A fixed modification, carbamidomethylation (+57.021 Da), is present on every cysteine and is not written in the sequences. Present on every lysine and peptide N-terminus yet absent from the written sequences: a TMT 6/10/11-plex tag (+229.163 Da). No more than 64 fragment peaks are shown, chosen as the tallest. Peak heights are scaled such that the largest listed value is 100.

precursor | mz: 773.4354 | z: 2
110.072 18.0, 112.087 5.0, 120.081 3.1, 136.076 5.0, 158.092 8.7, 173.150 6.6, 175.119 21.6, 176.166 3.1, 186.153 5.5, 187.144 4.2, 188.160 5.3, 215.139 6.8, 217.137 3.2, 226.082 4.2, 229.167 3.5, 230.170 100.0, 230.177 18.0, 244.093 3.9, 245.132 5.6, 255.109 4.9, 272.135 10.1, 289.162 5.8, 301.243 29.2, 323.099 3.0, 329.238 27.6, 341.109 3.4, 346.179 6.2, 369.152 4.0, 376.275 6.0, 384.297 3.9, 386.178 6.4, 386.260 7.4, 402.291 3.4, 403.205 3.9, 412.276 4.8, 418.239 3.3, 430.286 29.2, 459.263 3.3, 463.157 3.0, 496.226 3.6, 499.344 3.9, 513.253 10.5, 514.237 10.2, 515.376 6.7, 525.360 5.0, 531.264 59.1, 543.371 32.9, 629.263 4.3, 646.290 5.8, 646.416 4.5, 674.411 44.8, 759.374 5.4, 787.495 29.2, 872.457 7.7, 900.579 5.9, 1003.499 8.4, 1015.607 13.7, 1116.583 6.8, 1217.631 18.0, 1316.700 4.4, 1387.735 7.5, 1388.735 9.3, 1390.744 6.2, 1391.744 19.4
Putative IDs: {"VTLMLLDQNNR": "99%"}
Mods: only the fixed ones
Monoisotopic mass: 1544.8548 Da
Mass error: +1.0 ppm
Share of listed intensity explained: 77%
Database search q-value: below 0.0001
Measured neutral mass: 1544.856 Da
Fragment assignments:
110.072 18.0 = none, 112.087 5.0 = imm R-NH3, 120.081 3.1 = none, 136.076 5.0 = none, 158.092 8.7 = y1-NH3, 173.150 6.6 = none, 175.119 21.6 = y1, 176.166 3.1 = none, 186.153 5.5 = none, 187.144 4.2 = int TL-CO, 188.160 5.3 = none, 215.139 6.8 = int TL, 217.137 3.2 = int LM-CO, 226.082 4.2 = none, 229.167 3.5 = none, 230.170 100.0 = tag ion, 230.177 18.0 = none, 244.093 3.9 = int DQ, 245.132 5.6 = int LM, 255.109 4.9 = none, 272.135 10.1 = y2-NH3, 289.162 5.8 = y2, 301.243 29.2 = a1, 323.099 3.0 = none, 329.238 27.6 = b1, 341.109 3.4 = none, 346.179 6.2 = int TLM, 369.152 4.0 = none, 376.275 6.0 = none, 384.297 3.9 = none, 386.178 6.4 = y3-NH3, 386.260 7.4 = none, 402.291 3.4 = a2, 403.205 3.9 = y3, 412.276 4.8 = b2-H2O, 418.239 3.3 = none, 430.286 29.2 = b2, 459.263 3.3 = int TLML, 463.157 3.0 = none, 496.226 3.6 = none, 499.344 3.9 = none, 513.253 10.5 = y4-H2O, 514.237 10.2 = y4-NH3, 515.376 6.7 = a3, 525.360 5.0 = b3-H2O, 531.264 59.1 = y4, 543.371 32.9 = b3, 629.263 4.3 = y5-NH3, 646.290 5.8 = y5, 646.416 4.5 = a4, 674.411 44.8 = b4, 759.374 5.4 = y6, 787.495 29.2 = b5, 872.457 7.7 = y7, 900.579 5.9 = b6, 1003.499 8.4 = y8, 1015.607 13.7 = b7, 1116.583 6.8 = y9, 1217.631 18.0 = y10, 1316.700 4.4 = none, 1387.735 7.5 = none, 1388.735 9.3 = none, 1390.744 6.2 = none, 1391.744 19.4 = none

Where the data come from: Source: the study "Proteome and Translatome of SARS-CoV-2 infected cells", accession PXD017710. The sample is from Homo sapiens. Experimental condition: run type: fraction series; material: cells; fraction: 7. Proteins were proteolysed with trypsin. Recorded with HCD fragmentation (instrument: Q Exactive HF).